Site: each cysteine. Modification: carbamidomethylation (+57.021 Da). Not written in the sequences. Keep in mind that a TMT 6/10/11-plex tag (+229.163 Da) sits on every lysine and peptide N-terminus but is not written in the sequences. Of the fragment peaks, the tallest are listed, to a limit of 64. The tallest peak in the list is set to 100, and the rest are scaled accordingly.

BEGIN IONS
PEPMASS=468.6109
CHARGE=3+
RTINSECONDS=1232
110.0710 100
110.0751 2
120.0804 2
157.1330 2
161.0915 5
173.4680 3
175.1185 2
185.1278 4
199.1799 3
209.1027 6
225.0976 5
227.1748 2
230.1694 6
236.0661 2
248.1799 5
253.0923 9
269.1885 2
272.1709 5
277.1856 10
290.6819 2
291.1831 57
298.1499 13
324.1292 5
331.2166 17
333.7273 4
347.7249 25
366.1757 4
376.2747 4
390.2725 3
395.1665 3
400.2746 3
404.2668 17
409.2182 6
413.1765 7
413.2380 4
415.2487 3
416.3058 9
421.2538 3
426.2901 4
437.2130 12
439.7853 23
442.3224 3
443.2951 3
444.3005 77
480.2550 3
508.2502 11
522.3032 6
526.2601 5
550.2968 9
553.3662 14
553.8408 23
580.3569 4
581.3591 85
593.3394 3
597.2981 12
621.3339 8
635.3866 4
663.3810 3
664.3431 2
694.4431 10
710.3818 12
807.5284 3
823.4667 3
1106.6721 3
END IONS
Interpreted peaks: 161.0915 y_2, 298.1499 y_3, 413.1765 y_4, 526.2601 y_5, 597.2981 y_6, 710.3818 y_7, 823.4667 y_8, 331.2166 b_1, 444.3005 b_2, 581.3591 b_3, 291.1831 b_3++, 694.4431 b_4, 347.7249 b_4++, 807.5284 b_5, 404.2668 b_5++, 439.7853 b_6++, 1106.6721 b_8, 553.8408 b_8++, 395.1665 y_4-H2O, 508.2502 y_5-H2O, 426.2901 b_2-H2O, 416.3058 a_2, 553.3662 a_3, 157.1330 int. LA-CO, 185.1278 int. LA, 199.1799 int. IL-CO, 209.1027 int. HA, 225.0976 int. DH-CO, 227.1748 int. IL, 253.0923 int. DH, 324.1292 int. DHA, 366.1757 int. IDH, 413.2380 int. LAID, 437.2130 int. AIDH, 110.0710 imm(H), 230.1694 whole tag
First choice: TIHILAIDHAA (near certain)
Modified residues: only the fixed ones
Elemental formula: C61[13C]4H107N16[15N]O17
Calculated mass: 1402.8135 Da
Precursor error: -1.9 ppm
Intensity explained: 85%
Bonds covered: 9 of 10
Source protein: Uncharacterized protein (CTHT_0068470, G0SH28)
Protein positions: 90-100
Termini: one end was not made by the enzyme
Residues the ladder does not order: none

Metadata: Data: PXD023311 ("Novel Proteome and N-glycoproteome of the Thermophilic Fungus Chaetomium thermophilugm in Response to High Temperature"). The sample was prepared from Thermochaetoides thermophila. Sample details: strain: CGMCC 3.17990; material: mycelium; medium: CCM medium; time: 3 days growth; temperature: 30, 50 and 55 °C mixed in one TMT set; fraction: 6. Digestion of the proteins employed trypsin. Measured on Q Exactive Plus (HCD).